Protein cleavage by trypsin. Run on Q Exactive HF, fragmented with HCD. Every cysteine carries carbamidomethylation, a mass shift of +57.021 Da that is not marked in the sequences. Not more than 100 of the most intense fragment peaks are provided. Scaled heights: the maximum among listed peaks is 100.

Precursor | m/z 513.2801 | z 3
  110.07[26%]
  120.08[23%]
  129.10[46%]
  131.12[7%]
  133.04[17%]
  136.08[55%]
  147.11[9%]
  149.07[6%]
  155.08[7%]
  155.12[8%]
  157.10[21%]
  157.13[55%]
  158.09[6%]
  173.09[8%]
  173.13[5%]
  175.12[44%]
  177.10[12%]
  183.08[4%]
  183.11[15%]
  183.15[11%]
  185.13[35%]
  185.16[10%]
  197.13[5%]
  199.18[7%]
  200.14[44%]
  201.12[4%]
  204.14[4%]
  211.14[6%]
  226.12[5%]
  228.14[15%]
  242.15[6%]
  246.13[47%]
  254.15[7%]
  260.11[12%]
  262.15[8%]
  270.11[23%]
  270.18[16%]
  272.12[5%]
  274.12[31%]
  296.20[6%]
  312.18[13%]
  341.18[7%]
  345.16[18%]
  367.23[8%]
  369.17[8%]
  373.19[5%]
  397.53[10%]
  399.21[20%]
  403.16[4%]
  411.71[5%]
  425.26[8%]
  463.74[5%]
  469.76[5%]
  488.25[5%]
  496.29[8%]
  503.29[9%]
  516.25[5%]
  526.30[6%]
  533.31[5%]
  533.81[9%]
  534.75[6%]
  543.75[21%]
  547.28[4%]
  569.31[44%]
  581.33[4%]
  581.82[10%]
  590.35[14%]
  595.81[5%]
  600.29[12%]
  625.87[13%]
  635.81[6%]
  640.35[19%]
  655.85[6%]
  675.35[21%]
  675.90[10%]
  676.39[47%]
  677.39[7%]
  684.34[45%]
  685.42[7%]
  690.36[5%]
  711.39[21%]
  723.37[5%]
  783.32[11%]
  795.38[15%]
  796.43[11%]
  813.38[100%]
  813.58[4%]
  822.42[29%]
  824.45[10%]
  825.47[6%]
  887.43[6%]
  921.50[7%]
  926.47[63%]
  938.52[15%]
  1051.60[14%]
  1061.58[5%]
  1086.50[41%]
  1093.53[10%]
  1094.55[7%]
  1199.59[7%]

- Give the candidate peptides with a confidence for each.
  - NLMQLNLAHNTLR [0.99]

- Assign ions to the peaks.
  imm H (110.07); y1-NH3+ (158.09); y1+ (175.12); a2+ (200.14); b2+ (228.14); y8++ (469.76); y4+ (503.29); y9++ (526.30); y10-H2O++ (581.33); y10-NH3++ (581.82); y5+ (640.35); y11++ (655.85); y6+ (711.39); y8-NH3+ (921.50); y8+ (938.52); y9+ (1051.60)
Probably co-isolated: GVIALCIEDGSIHR, 3+, precursor 513.94. Ions: b2+ (157.10); b3+ (270.18); y2+ (312.18); y3+ (425.26); y5+ (569.31); y6+ (684.34); y7+ (813.38); y8+ (926.47); y9+ (1086.50); y10+ (1199.59)